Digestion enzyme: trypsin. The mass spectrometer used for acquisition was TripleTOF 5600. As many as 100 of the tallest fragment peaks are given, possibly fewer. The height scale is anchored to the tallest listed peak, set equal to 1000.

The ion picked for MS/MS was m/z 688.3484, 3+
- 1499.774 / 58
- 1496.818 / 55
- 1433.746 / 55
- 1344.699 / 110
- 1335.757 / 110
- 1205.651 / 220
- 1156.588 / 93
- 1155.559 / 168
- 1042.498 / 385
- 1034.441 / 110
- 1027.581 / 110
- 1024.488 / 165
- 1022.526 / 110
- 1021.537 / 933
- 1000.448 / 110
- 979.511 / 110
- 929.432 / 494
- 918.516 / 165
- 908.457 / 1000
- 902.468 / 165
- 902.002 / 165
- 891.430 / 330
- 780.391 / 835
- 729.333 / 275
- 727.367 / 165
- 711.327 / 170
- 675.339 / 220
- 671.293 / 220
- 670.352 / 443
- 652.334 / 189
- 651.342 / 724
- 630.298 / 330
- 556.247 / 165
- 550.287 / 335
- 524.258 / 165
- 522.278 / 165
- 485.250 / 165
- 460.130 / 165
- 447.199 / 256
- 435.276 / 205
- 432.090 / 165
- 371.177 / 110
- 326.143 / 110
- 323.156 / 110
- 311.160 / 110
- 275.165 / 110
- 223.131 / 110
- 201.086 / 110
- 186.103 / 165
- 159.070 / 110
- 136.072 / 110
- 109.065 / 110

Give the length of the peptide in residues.
Length: 18 residues.

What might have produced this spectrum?
SDLEANVEALIQETDFLR
Match confidence: 99%

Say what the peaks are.
435.276 is y3+, 550.287 is y4+, 651.342 is y5+, 780.391 is y6+, 908.457 is y7+, 1021.537 is y8+, 1205.651 is y10+, 1433.746 is y12+, 729.333 is b7+, 929.432 is b9+, 1042.498 is b10+, 891.430 is y7-NH3+, 979.511 is y17-H2O++, 711.327 is b7-H2O+, 1024.488 is b10-H2O+, 201.086 is EA internal

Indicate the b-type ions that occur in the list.
b7, b9 and b10.

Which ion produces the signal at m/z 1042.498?
What appears at m/z 1042.498 is b10+, namely the first 10 residues (SDLEANVEAL), charge 1+.

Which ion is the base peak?
m/z 908.457 is identified as y7+, representing the last 7 residues (QETDFLR), charge 1+.